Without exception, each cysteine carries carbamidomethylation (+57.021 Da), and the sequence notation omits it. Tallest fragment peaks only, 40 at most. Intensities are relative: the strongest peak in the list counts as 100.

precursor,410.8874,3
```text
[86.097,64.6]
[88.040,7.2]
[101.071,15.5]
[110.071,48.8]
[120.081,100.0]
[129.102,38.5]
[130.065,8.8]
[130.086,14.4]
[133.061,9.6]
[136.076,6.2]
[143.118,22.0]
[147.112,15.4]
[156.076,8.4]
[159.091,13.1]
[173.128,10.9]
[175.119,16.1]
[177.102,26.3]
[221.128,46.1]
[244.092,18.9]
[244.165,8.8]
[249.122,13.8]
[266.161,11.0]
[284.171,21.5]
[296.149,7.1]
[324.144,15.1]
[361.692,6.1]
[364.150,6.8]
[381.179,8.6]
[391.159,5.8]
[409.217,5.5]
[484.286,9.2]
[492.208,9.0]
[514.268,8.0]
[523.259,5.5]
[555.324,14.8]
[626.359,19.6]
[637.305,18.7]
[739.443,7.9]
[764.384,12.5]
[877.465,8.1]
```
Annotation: 147.112 y1+ | 284.171 y2+ | 484.286 y4+ | 555.324 y5+ | 626.359 y6+ | 739.443 y7+ | 249.122 b2+ | 364.150 b3+ | 492.208 b4+ | 129.102 y1-H2O+ | 130.086 y1-NH3+ | 266.161 y2-H2O+ | 221.128 a2+ | 244.092 internal DQ | 391.159 internal FDQ | 409.217 internal ASIH | 86.097 L/I immonium | 88.040 D immonium | 101.071 Q immonium | 110.071 H immonium | 120.081 F immonium
Likeliest peptide: TFDQIAASIHK
Est. probability: 0.99
PTMs: none
Chemical formula: C55H87N15O17
Monoisotopic mass: 1229.6404 Da
Intensity explained: 69%
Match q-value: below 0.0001
Protein match: SLC2A1 (MEDL_19774, A0A8S3RGE2)
Location: 551-561
Measured neutral mass: 1229.640 Da
Residues the ladder does not order: T1-F2, S8-I9

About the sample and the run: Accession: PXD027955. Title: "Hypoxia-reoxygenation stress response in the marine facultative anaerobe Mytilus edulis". The analysed material came from Mytilus edulis. Sample conditions: material: digestive gland mitochondria; extract: phosphoprotein enrichment; treatment: normoxic control. The proteins were cleaved with trypsin. Which instrument? Q Exactive.